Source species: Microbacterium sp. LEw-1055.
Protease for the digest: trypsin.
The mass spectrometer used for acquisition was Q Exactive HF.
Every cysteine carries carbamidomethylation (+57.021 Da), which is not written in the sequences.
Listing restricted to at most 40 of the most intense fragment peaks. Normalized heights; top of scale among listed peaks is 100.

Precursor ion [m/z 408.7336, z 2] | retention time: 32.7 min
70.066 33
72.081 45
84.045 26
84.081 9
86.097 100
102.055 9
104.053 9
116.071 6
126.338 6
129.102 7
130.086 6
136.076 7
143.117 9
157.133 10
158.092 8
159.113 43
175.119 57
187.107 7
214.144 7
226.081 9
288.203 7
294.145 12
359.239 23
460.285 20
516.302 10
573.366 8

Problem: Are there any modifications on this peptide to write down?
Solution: No.

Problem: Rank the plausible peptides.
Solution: ENLTALR - 0.99

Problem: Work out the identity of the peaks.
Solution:
  84.045 imm. E-H2O
  86.097 imm. L/I
  102.055 a1
  158.092 y1-NH3
  175.119 y1
  226.081 b2-H2O
  288.203 y2
  359.239 y3
  460.285 y4
  573.366 y5

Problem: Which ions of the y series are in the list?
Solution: y1, y2, y3, y4 and y5.

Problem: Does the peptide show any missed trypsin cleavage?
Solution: None present.

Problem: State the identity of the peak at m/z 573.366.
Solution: For m/z 573.366, the assignment is y5: the last 5 residues (LTALR), charge 1+.